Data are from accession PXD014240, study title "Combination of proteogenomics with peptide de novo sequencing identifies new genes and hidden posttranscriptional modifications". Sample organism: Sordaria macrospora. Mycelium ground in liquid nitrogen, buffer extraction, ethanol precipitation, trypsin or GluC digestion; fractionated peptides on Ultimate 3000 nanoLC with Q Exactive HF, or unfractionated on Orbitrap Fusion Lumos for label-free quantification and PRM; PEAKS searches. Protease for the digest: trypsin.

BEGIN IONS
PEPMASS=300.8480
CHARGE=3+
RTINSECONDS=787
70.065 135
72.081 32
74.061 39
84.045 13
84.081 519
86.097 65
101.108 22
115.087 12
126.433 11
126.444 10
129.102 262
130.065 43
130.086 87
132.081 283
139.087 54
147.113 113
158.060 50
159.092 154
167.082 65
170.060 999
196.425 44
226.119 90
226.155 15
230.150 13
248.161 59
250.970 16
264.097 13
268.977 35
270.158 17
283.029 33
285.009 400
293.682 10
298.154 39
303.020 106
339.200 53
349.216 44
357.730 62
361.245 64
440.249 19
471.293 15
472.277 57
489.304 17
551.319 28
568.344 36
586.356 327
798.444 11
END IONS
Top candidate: WKPQLTK, secure, 99%
Theoretical neutral mass: 899.5229 Da; Precursor mass error: -0.8 ppm; Explained intensity: 47%; Cleavages seen: 6 of 6; Protein's organism: Sordaria macrospora; Neutral mass: 899.522 Da; Specificity: one end was not made by the enzyme; Residues the ladder does not order: none
Ions assigned:
imm(K-17): 84.081
y5: 586.356
y1-18: 129.102
imm(W): 159.092
imm(P): 70.065
y1: 147.113
y1-17: 130.086
imm(L/I): 86.097
y3: 361.245
y6^2: 357.730
y2: 248.161
y4-17: 472.277
y6-17^2: 349.216
y1^2: 74.061
b2-17: 298.154
y5-18: 568.344
imm(K): 101.108
internal PQLT: 440.249
y4: 489.304
y4-18: 471.293
y2-18: 230.150
imm(Q-17): 84.045
y5^2: 293.682